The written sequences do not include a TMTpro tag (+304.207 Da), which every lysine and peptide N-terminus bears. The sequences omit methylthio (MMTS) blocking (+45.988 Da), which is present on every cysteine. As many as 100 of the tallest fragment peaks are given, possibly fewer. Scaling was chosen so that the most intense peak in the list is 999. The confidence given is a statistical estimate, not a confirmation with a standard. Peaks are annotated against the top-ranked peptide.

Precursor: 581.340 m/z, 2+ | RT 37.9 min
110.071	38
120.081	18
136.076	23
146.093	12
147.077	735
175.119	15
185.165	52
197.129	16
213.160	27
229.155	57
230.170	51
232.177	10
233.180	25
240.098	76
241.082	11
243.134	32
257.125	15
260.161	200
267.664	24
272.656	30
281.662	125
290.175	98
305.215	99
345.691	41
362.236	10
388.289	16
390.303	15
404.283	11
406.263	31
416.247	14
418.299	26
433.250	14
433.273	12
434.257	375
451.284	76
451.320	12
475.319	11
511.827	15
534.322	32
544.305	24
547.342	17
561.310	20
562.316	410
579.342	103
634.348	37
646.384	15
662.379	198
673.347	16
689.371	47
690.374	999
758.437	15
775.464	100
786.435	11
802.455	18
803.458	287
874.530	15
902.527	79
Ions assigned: y1 (147.077), internal IV-CO (185.165), internal IV (213.160), y2-NH3 (243.134), internal QQ (257.125), y2 (260.161), whole tag (305.215), a1 (406.263), b1 (434.257), a2 (534.322), b2-H2O (544.305), b2 (562.316), a3 (662.379), b3-NH3 (673.347), b3 (690.374), a4 (775.464), b4-NH3 (786.435), b4 (803.458), a5 (874.530), b5 (902.527)
Likeliest peptide: EQQIVIQ - very strong
Intensity explained: 76%; Cleavages seen: 6 of 6; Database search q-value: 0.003; From protein: Stress-70 protein, mitochondrial (HSPA9, P38646); Position in protein: 542-548; Observed mass: 1160.665 Da; Cleavage: one end was not made by the enzyme; Stretches of unproven order: none

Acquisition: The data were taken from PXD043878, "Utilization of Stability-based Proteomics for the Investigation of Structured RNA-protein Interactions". Species of origin: Homo sapiens. Recorded for this sample: strain: LNCaP; material: nuclear lysate. Proteins were subjected to digestion with trypsin. Peptides were fragmented with HCD and the spectra were recorded on Orbitrap Exploris 480.